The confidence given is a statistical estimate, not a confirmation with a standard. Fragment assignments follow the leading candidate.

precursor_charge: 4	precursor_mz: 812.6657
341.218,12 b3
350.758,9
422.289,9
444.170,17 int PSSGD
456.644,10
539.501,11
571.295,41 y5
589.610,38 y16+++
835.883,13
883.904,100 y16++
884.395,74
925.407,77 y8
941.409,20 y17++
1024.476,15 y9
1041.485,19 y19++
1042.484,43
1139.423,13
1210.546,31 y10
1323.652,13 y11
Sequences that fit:
1. VLQLGTLVDNLSIDPSSGDIWVGC(+57.02)HPNGQR 90%
PTMs: carbamidomethylation on C24 | Molecular formula: C140H223N41O46S | Calculated mass: 3246.6092 Da | Precursor mass error: +7.5 ppm | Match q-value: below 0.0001 | Protein: Serum paraoxonase/arylesterase 2 (Pon2, Q62086) | Protein's organism: Mus musculus

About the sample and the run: The sample under study is from Mus musculus. Recorded for this sample: strain: RENCA; tumor type: renal cancer; extract: membrane-enriched fraction. Proteins were cut into peptides with trypsin. Instrument and fragmentation method: Q Exactive, HCD.